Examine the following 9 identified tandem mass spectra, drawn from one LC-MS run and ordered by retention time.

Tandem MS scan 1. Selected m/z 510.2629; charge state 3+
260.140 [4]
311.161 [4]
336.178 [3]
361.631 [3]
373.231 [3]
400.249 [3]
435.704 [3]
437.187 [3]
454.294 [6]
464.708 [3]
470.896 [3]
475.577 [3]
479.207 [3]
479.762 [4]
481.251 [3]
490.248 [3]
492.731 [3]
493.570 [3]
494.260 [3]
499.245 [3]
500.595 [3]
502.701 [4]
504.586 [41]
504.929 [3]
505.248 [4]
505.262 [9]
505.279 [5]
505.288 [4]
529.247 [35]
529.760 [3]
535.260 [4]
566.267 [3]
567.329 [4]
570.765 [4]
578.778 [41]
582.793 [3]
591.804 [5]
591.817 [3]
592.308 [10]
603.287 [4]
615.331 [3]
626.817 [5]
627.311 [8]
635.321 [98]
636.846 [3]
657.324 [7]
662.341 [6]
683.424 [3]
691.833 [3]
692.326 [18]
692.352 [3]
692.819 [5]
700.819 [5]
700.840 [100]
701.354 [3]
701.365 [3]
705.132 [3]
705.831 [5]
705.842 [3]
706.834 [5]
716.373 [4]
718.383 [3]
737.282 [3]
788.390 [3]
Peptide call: KMIVGNHEDRSRS
Confidence: 90%
Other candidates: -
Precursor mass error: +6.1 ppm | Measured neutral mass: 1527.767 Da
Peak labels: 260.14 is b2, 373.23 is b3, 504.59 is prec-NH3(3+), 505.29 is y4, 529.25 is y9(2+), 578.78 is y10(2+), 603.29 is y5-NH3, 626.82 is y11-NH3(2+), 635.32 is y11(2+), 691.83 is y12-H2O(2+), 692.33 is y12-NH3(2+), 700.84 is y12(2+)

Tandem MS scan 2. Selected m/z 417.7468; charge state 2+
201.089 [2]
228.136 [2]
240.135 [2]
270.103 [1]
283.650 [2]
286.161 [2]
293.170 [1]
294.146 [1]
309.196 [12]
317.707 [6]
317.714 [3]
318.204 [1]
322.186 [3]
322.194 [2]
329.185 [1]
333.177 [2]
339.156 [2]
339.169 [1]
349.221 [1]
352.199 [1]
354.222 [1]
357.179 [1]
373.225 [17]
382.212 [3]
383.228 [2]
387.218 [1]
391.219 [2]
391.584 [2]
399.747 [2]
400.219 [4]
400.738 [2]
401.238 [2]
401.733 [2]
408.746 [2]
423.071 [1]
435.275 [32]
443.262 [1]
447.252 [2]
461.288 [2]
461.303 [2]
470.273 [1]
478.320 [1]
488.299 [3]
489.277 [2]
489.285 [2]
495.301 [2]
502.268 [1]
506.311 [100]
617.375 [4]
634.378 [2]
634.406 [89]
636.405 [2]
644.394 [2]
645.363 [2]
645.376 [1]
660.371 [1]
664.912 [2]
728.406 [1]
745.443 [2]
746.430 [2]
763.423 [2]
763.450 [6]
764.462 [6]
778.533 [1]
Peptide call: AEKALFR
Confidence: 90%
Other candidates: -
Precursor mass error: +3.7 ppm | Measured neutral mass: 833.479 Da
Peak labels: 201.09 is b2, 309.20 is y5-NH3(2+), 317.71 is y5(2+), 322.19 is y2, 329.19 is b3, 373.23 is y6-H2O(2+), 382.21 is b4-H2O, 400.22 is b4, 408.75 is prec-H2O(2+), 435.28 is y3, 488.30 is y4-H2O, 489.29 is y4-NH3, 495.30 is b5-H2O, 506.31 is y4, 617.38 is y5-NH3, 634.41 is y5, 660.37 is b6, 745.44 is y6-H2O, 746.43 is y6-NH3, 763.45 is y6

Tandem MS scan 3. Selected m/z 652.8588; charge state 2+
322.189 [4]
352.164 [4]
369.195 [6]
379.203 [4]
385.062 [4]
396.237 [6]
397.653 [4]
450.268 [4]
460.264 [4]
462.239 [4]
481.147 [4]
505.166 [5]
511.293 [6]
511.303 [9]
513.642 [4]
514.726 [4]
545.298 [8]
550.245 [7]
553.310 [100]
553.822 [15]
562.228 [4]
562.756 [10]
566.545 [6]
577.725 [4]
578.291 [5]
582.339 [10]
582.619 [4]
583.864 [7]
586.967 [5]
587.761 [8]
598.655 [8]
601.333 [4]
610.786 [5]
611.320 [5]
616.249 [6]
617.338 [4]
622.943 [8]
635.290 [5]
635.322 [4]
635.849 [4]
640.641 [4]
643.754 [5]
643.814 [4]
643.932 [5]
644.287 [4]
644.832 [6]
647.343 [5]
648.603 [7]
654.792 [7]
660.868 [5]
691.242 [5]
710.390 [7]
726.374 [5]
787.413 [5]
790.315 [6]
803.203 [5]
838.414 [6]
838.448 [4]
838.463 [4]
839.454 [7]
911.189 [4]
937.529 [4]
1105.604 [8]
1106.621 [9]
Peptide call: AQPAVQQAPARPA
Confidence: 99%
Other candidates: -
Precursor mass error: +2.6 ppm | Measured neutral mass: 1303.703 Da
Peak labels: 396.24 is y4-H2O, 511.30 is y5, 553.31 is y11(2+), 578.29 is b6-NH3, 582.34 is y6, 617.34 is y12(2+), 710.39 is y7, 838.45 is y8, 937.53 is y9, 1105.60 is y11

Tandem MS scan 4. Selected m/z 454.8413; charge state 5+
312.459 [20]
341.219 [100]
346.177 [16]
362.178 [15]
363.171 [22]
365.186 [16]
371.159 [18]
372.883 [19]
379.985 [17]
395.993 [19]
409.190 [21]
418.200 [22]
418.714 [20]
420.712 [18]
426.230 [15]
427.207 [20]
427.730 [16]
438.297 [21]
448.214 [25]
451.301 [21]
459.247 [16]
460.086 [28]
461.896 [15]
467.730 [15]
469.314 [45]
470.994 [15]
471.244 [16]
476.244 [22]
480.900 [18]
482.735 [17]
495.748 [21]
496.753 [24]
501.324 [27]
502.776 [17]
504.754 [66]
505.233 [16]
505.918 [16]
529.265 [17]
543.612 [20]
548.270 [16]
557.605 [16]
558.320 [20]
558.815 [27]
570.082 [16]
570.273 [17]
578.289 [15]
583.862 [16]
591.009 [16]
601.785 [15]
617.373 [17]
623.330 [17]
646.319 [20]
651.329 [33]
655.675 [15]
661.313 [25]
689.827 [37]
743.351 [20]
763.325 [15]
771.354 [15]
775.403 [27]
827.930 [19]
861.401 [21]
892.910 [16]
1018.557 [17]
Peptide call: FGTQREGNHKPGTDYLKPPK
Confidence: 90%
Other candidates: -
Precursor mass error: +4.3 ppm | Measured neutral mass: 2269.170 Da
Peak labels: 341.22 is y3, 451.30 is y4-H2O, 469.31 is y4, 505.23 is b9-H2O(2+), 578.29 is b10(2+), 646.32 is b12-H2O(2+), 655.68 is y17(3+), 892.91 is b16-NH3(2+), 1018.56 is y9

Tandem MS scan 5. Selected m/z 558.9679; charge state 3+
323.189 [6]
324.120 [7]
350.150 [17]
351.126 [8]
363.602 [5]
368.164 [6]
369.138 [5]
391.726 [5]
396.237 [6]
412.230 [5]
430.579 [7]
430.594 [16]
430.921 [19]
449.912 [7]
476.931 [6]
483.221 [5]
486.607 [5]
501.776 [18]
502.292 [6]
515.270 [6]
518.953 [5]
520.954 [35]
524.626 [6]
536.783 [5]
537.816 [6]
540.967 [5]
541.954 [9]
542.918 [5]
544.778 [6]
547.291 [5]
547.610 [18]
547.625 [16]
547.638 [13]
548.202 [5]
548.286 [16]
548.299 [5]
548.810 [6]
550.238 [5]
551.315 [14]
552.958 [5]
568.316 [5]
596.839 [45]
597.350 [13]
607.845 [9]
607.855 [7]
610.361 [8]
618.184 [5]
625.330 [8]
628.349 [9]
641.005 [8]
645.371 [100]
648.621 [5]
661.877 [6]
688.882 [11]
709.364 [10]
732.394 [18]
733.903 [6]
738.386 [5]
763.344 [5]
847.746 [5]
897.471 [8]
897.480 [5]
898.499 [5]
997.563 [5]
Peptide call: NPSSPPVVDTAHGKVLG
Confidence: 90%
Other candidates: -
Precursor mass error: +4.9 ppm | Measured neutral mass: 1673.882 Da
Peak labels: 368.16 is b4-H2O, 369.14 is b4-NH3, 391.73 is y8(2+), 483.22 is b5, 520.95 is y16(3+), 552.96 is prec-H2O(3+), 596.84 is y12(2+), 610.36 is y6, 645.37 is y13(2+), 688.88 is y14(2+), 732.39 is y15(2+), 897.48 is y9

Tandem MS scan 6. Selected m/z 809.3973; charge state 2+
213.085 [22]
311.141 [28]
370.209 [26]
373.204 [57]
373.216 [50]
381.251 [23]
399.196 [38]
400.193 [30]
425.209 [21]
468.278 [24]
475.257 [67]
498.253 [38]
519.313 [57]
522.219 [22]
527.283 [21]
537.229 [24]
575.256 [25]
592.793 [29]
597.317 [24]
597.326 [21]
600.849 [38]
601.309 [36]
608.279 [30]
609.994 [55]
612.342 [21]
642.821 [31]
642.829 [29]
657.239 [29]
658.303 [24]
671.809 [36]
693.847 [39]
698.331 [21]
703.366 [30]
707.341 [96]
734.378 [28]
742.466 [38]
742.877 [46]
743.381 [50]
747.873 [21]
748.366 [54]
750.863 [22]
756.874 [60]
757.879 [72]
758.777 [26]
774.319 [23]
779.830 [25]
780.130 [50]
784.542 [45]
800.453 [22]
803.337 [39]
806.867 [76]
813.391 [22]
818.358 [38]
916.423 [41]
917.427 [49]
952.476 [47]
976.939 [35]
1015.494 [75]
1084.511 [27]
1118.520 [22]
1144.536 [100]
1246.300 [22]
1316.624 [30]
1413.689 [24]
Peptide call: LKDSEEDVVETPAVS
Confidence: 90%
Other candidates: -
Precursor mass error: +1.2 ppm | Measured neutral mass: 1616.780 Da
Peak labels: 373.20 is y4, 698.33 is b13-H2O(2+), 707.34 is b13(2+), 747.87 is b14-H2O(2+), 748.37 is b14-NH3(2+), 756.87 is b14(2+), 916.42 is b8, 1015.49 is b9, 1144.54 is b10

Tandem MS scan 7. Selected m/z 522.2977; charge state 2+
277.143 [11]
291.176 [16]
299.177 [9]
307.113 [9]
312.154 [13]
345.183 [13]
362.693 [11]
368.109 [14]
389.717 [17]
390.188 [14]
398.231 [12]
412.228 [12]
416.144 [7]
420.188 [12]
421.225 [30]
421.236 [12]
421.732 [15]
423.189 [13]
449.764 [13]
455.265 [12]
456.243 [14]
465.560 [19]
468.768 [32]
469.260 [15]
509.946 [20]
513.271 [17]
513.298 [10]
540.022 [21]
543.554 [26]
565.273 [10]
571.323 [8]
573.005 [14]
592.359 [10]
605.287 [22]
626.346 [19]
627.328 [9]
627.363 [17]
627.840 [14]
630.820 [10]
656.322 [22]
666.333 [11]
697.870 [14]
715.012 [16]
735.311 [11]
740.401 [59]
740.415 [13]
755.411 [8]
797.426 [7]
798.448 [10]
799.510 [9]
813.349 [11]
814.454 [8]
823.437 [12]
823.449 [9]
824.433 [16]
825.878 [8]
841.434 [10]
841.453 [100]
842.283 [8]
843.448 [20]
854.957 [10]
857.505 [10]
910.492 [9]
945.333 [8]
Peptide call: GERVALNTLA
Confidence: 90%
Other candidates: -
Precursor mass error: +3.6 ppm | Measured neutral mass: 1042.581 Da
Peak labels: 412.23 is b8-H2O(2+), 421.23 is b8(2+), 468.77 is b9-H2O(2+), 469.26 is b9-NH3(2+), 513.27 is b5, 513.30 is prec-H2O(2+), 626.35 is b6, 740.40 is b7, 823.44 is b8-H2O, 824.43 is b8-NH3, 841.45 is b8, 857.51 is y8

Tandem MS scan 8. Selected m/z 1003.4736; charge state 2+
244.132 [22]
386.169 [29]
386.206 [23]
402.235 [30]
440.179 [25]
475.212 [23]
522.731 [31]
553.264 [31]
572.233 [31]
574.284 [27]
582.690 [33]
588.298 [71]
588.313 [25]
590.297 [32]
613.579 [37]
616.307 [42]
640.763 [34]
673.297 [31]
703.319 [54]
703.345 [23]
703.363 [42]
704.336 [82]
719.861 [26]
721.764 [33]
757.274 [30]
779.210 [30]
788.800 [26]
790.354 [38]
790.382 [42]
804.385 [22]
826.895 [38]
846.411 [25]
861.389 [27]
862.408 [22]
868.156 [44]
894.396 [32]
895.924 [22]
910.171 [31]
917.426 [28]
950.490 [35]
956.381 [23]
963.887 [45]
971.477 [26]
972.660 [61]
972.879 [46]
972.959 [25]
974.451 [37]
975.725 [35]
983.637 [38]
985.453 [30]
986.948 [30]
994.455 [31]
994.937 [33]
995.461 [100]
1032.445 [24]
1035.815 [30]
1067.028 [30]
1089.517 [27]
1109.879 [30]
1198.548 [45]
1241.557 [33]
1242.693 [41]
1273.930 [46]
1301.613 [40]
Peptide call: TNTSALDVDDIASSTDRPQ
Confidence: 99%
Other candidates: -
Precursor mass error: +4.5 ppm | Measured neutral mass: 2004.933 Da
Peak labels: 244.13 is y2, 386.17 is b4-H2O, 475.21 is b5, 588.30 is b6, 616.31 is y5, 703.32 is b7, 703.35 is y6, 790.38 is y7, 861.39 is y8, 895.92 is y17(2+), 917.43 is b9, 994.46 is prec-H2O(2+), 994.94 is prec-NH3(2+), 1032.45 is b10, 1089.52 is y10, 1198.55 is b12-H2O

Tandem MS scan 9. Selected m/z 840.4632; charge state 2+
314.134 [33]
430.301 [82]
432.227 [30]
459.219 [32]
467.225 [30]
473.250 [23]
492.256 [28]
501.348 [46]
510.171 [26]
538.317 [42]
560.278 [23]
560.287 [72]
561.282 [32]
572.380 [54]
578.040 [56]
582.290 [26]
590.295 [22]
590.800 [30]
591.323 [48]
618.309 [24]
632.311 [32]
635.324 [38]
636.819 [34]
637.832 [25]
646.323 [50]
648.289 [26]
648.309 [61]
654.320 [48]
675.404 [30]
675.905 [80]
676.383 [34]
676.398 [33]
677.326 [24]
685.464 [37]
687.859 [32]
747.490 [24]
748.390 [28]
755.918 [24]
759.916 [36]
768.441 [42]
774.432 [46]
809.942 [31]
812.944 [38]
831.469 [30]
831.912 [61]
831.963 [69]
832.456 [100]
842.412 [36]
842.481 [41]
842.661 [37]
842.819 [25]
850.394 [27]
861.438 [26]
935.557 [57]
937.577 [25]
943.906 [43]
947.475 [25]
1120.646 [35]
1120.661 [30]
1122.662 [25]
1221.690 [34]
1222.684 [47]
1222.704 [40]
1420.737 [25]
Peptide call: GSWKTGQSYLAAGLLK
Confidence: 99%
Other candidates: -
Precursor mass error: +4.5 ppm | Measured neutral mass: 1678.912 Da
Peak labels: 430.30 is y4, 473.25 is WKTG internal, 501.35 is y5, 560.28 is b5, 572.38 is y6, 590.30 is b11(2+), 590.80 is b11(2+) iso1, 654.32 is b13(2+), 675.40 is y13(2+), 685.46 is y7, 759.92 is y14-NH3(2+), 768.44 is y14(2+), 831.47 is prec-H2O(2+), 831.96 is prec-NH3(2+), 935.56 is y9, 1120.65 is y11, 1221.69 is y12, 1222.68 is y12 iso1, 1222.70 is y12 iso1, 1420.74 is b14

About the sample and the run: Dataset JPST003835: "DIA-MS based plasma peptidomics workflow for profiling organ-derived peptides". Sample source (organism): Mus musculus. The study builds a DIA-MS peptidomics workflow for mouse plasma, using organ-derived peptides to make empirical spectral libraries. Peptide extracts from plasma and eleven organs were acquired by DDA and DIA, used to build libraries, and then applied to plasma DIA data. Sample conditions: material: liver; extract: endogenous peptide extract. Proteolytic digestion was not part of the sample preparation. Run on timsTOF HT.